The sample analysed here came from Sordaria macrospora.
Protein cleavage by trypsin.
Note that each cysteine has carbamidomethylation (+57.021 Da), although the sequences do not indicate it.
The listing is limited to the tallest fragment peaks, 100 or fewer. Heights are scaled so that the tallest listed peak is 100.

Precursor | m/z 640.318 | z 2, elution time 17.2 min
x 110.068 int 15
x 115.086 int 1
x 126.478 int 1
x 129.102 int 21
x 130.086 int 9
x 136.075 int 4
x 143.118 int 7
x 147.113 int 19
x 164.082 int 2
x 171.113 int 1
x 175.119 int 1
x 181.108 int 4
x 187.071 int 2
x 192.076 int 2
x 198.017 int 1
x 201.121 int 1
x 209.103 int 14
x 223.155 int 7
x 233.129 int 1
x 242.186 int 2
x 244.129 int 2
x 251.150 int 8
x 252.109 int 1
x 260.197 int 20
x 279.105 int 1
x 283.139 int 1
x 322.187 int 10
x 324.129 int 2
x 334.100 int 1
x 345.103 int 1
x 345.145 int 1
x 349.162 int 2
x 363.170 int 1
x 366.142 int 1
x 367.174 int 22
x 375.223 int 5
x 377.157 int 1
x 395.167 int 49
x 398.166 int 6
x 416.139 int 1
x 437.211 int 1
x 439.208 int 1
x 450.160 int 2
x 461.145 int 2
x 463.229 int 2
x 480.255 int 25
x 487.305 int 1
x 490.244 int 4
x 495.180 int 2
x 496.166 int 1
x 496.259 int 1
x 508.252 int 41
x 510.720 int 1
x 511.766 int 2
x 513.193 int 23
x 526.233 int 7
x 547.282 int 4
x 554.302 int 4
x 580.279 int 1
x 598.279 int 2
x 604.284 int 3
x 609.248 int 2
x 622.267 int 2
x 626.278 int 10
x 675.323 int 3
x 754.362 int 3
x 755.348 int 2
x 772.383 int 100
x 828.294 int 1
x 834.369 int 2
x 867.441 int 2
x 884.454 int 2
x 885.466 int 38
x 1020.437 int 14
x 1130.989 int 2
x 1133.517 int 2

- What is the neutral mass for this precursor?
  M = (m/z − 1.00728) × 2 = 1278.621 Da.

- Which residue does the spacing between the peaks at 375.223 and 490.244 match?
  It works out to 115.021, which fits aspartate (D) (residue mass 115.027).

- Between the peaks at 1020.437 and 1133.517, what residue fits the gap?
  A gap of 113.080 fits leucine or isoleucine (L/I), residue mass 113.084.

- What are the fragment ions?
  147.11: y1
260.20: y2
375.22: y3
490.24: y4
675.32: y6
772.38: y7
885.47: y8
511.77: y9 2+
547.28: y10 2+
187.07: b2
395.17: b4
508.25: b5
1020.44: b10
510.72: b10 2+
1133.52: b11
129.10: y1-H2O
130.09: y1-NH3
242.19: y2-H2O
754.36: y7-H2O
755.35: y7-NH3
377.16: b4-H2O
367.17: a4
480.26: a5
181.11: internal AH-CO
209.10: internal AH
223.16: internal HL-CO
251.15: internal HL
283.14: internal PAN
322.19: internal AHL
324.13: internal DAH
345.10: internal NDD
398.17: internal PAND
416.14: internal ANDD
437.21: internal DAHL
513.19: internal PANDD
626.28: internal PANDDI

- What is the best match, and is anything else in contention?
  1. ADAHLPANDDIK	firm, 99%

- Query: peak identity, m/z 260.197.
  m/z 260.197 is identified as y2, representing the last 2 residues (IK), charge 1+.

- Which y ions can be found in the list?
  y1, y2, y3, y4, y6, y7, y8, y9 and y10.